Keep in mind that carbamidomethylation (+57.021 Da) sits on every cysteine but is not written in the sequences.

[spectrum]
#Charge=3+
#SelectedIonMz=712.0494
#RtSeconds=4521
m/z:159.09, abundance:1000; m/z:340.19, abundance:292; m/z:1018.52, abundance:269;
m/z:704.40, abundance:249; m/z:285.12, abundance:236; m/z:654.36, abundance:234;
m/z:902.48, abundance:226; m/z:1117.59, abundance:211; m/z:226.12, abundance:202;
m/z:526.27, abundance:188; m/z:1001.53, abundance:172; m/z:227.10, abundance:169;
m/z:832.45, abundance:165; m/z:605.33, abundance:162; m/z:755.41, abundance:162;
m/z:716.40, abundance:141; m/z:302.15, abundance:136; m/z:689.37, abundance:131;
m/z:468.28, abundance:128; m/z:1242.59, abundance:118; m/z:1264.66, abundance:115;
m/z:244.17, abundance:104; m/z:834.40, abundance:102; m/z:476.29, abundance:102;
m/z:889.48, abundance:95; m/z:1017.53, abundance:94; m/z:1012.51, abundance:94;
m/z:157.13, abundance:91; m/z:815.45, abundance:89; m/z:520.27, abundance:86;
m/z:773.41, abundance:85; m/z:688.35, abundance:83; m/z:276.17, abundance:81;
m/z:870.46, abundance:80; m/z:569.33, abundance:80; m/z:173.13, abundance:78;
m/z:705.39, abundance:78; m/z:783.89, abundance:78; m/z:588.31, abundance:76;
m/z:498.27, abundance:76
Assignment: ALKYEVQGEVFTKPQ[+0.9840]LWP
Match confidence: likely, 80%
Close rivals: ALKYEVQGEVFTKPQLWP at M+1 - long shot, 15%
The 1 Da shift has two readings: isotope or deamidation.
From protein: C-reactive protein (CRP, P02741)
Residues: 207-224
Protein's organism: Homo sapiens
Ions assigned, taking the likeliest candidate:
- 157.13: a2
- 159.09: immonium W
- 227.10: int(PQ[+0.9840])
- 302.15: y2
- 340.19: int(PQ[+0.9840]L)
- 468.28: int(KPQ[+0.9840]L)
- 476.29: b4
- 526.27: y4-H2O
- 605.33: b5
- 704.40: b6
- 832.45: b7
- 870.46: y7
- 889.48: b8
- 1001.53: b17-NH3++
- 1017.53: y8
- 1018.52: b9
- 1117.59: b10
- 1264.66: b11

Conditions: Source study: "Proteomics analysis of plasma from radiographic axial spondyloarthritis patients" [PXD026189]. The sample derives from Homo sapiens. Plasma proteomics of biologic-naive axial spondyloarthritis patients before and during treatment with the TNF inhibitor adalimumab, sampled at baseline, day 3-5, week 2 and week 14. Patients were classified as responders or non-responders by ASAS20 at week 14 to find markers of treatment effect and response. Plasma depleted of six abundant proteins (Hu6 affinity cartridge), short SDS-PAGE migration, single band excised, trypsin digestion, label-free LC-MS/MS on Q Exactive HF. Experimental condition: material: depleted plasma; time: baseline; treatment: none (pre-treatment); clinical group: axial spondyloarthritis, non-responder. Digested with trypsin. What were the spectra measured on? Q Exactive HF.